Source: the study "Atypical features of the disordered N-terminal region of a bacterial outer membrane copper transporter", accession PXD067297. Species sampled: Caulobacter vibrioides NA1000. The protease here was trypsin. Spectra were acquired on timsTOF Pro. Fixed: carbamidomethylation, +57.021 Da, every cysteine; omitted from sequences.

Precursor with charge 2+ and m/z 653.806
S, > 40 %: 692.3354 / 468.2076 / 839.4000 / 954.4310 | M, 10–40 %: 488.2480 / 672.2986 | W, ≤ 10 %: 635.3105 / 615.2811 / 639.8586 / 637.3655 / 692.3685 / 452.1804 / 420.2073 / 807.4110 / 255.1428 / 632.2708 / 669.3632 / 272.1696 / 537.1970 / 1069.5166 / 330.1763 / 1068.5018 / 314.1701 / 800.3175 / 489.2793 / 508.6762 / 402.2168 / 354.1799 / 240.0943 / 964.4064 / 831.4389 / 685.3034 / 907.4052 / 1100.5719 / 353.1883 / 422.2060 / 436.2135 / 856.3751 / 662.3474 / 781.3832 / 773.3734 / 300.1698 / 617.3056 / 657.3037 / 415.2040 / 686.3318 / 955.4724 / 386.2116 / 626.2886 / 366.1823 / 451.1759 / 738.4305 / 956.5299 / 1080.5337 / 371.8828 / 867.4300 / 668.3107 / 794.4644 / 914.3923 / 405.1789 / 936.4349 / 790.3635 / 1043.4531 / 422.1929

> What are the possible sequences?
[Gln->pyro-Glu]-QQIDFGFSEPR
How sure: confident
Other candidates: n/a

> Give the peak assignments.
y2 (272.1696); y4 (488.2480); y5 (635.3105); y6 (692.3354); y7 (839.4000); y7^2 (420.2073); y8 (954.4310); b2 (240.0943); b3 (353.1883); b4 (468.2076); b5 (615.2811); b6 (672.2986); y2-NH3 (255.1428); y5-H2O (617.3056); y8-H2O (936.4349); b4-NH3 (451.1759)

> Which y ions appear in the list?
y2, y4, y5, y6, y7 and y8.

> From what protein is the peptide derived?
Outer membrane protein assembly factor BamA (bamA, A0A0H3C9L0), residues 482 to 492.

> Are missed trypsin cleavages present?
None were missed.